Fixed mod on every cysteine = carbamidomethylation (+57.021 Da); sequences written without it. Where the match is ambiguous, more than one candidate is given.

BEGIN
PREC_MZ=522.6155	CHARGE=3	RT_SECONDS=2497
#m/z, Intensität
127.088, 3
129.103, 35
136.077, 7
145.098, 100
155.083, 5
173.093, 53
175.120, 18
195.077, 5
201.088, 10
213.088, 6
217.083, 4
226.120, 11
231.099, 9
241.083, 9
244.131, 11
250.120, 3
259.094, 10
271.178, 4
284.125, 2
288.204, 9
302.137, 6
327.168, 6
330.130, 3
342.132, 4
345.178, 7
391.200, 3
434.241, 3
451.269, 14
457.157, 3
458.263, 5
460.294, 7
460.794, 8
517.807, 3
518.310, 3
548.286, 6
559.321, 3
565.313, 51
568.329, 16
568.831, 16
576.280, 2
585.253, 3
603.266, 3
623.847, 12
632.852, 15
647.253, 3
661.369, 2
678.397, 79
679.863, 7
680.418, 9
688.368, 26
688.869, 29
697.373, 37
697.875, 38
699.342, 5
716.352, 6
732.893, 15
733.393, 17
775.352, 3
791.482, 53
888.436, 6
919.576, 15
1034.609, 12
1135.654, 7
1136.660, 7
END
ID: TAEETDKIINYLR, probability 0.99
Chemical formula: C68H112N18O24 | Source protein: Nuclear receptor coactivator 5 (NCOA5, Q9HCD5) | Protein positions: 356-368 | Organism: Homo sapiens | Order not fixed by the main ion series: none
Peak assignments: a2 at 145.098 | y5 at 678.397 | y6 at 791.482 | b2 at 173.093 | y4 at 565.313 | y11²⁺ 13C at 697.875 | y11²⁺ at 697.373 | y11-H2O²⁺ 13C at 688.869 | y11-H2O²⁺ at 688.368 | y1 at 175.120 | y12²⁺ 13C at 733.393 | y9²⁺ 13C at 568.831 | y9²⁺ at 568.329 | y7 at 919.576 | y12²⁺ at 732.893 | y10²⁺ at 632.852 | y3 at 451.269 | y8 at 1034.609 | y10-H2O²⁺ at 623.847 | int. DK at 244.131 | int. AE at 201.088 | int. EE at 259.094 | y2 at 288.204 | int. EE-H2O at 241.083 | int. ET at 231.099 | y7²⁺ at 460.294 | y9 13C at 1136.660 | y9 at 1135.654 | int. TDK at 345.178 | immonium Y at 136.077 | y4-NH3 at 548.286 | b8 at 888.436 | b3 at 302.137 | int. ET-H2O at 213.088 | int. TDK-H2O at 327.168 | int. TDKI at 458.263 | b2-H2O at 155.083 | int. TD at 217.083 | y2-NH3 at 271.178 | y8²⁺ 13C at 518.310 | y9-H2O²⁺ at 559.321 | y8²⁺ at 517.807 | y3-NH3 at 434.241 | int. INY at 391.200 | int. AEE at 330.130 | b7 at 775.352 | b6 at 647.253 | y5-NH3 at 661.369 | b3-H2O at 284.125

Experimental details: The sample analysed here came from Homo sapiens. Fragmentation: HCD.